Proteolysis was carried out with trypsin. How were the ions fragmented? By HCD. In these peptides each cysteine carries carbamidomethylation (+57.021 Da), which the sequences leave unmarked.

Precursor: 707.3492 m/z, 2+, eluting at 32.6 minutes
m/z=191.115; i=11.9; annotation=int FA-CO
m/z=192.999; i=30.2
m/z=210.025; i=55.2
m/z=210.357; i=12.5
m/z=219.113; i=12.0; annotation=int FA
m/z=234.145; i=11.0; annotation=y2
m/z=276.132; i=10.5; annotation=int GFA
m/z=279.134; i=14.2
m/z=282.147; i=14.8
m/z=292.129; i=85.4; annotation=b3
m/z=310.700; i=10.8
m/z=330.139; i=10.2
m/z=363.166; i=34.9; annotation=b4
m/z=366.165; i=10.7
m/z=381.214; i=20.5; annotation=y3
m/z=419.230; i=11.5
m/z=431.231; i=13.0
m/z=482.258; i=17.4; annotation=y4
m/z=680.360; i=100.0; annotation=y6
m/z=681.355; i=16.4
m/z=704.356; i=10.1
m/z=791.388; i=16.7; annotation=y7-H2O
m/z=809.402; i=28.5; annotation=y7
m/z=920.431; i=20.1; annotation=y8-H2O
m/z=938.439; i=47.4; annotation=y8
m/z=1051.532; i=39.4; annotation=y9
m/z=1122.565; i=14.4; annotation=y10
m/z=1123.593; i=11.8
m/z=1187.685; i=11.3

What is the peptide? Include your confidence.
SGFALEEPTTFSK
Posterior probability: 0.99

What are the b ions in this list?
b3 and b4.